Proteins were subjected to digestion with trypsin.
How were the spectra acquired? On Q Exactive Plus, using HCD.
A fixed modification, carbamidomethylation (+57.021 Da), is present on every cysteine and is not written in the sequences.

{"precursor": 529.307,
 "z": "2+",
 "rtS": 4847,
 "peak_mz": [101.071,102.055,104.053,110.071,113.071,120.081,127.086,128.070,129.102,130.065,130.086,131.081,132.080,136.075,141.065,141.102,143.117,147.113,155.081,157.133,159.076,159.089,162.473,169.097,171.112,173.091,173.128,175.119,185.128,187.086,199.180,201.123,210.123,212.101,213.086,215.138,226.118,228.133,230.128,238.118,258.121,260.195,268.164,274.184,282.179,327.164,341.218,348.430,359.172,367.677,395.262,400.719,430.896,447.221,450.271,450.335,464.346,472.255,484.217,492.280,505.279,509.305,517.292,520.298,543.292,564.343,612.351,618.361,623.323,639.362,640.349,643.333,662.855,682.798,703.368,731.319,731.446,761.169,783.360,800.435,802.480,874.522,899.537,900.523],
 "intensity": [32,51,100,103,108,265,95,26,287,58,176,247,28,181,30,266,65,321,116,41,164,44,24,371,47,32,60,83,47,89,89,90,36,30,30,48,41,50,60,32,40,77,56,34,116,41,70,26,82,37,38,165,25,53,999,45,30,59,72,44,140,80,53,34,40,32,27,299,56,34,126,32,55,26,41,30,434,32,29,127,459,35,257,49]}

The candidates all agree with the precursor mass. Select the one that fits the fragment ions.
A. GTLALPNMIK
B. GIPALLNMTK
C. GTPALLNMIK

(C)
The b and y ions that match come to 6 for A, 3 for B and 10 for C.

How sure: 99%
Identified fragments: 104.053 Imm-M, 129.102 y1-H2O, 130.086 y1-NH3, 131.081 a2, 141.065 b2-H2O, 141.102 int PA-CO, 147.113 y1, 157.133 int AL-CO, 159.076 b2, 169.097 int PA, 185.128 int AL, 228.133 a3, 238.118 b3-H2O, 260.195 y2, 282.179 int PAL, 327.164 b4, 341.218 int LLN, 359.172 int LNM, 395.262 int PALL, 450.271 y8++, 472.255 int LLNM, 492.280 y9-NH3++, 505.279 y4, 509.305 int PALLN, 520.298 p-H2O++, 618.361 y5, 640.349 int PALLNM, 731.446 y6, 802.480 y7, 899.537 y8